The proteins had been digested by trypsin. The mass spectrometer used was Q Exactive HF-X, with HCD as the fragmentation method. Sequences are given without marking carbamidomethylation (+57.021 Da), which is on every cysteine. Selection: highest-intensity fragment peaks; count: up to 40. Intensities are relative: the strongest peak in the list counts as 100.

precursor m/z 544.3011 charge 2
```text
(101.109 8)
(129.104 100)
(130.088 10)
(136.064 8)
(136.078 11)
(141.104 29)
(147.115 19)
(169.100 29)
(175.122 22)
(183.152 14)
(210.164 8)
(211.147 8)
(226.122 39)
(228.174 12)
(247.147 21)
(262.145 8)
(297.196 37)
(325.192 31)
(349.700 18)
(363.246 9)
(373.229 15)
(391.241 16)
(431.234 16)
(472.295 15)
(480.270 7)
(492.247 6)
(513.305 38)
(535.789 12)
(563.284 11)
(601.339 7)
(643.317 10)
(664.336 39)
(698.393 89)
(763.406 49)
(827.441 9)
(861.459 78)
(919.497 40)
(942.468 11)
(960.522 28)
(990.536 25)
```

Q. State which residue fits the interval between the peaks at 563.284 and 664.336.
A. Here the gap is 101.052, a match for threonine (T) with its residue mass of 101.048.

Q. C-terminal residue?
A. R = arginine.

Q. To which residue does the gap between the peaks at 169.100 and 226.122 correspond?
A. Difference 57.022, in line with glycine (G) (residue mass 57.021).

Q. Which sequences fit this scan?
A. PAGVVTATTDR - 99%

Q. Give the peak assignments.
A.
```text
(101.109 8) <?>
(129.104 100) <?>
(130.088 10) <?>
(136.064 8) <?>
(136.078 11) <?>
(141.104 29) <a2>
(147.115 19) <?>
(169.100 29) <b2>
(175.122 22) <y1>
(183.152 14) <?>
(210.164 8) <?>
(211.147 8) <?>
(226.122 39) <b3>
(228.174 12) <?>
(247.147 21) <?>
(262.145 8) <?>
(297.196 37) <a4>
(325.192 31) <b4>
(349.700 18) <?>
(363.246 9) <?>
(373.229 15) <?>
(391.241 16) <?>
(431.234 16) <?>
(472.295 15) <?>
(480.270 7) <?>
(492.247 6) <y4>
(513.305 38) <?>
(535.789 12) <p-NH3(2+)>
(563.284 11) <y5>
(601.339 7) <?>
(643.317 10) <?>
(664.336 39) <y6>
(698.393 89) <?>
(763.406 49) <y7>
(827.441 9) <?>
(861.459 78) <?>
(919.497 40) <y9>
(942.468 11) <?>
(960.522 28) <?>
(990.536 25) <y10>
```

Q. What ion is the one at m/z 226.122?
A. The peak at m/z 226.122 is the ion b3, which here means the first 3 residues (PAG), charge 1+.

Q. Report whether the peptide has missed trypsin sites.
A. Missed cleavages: none.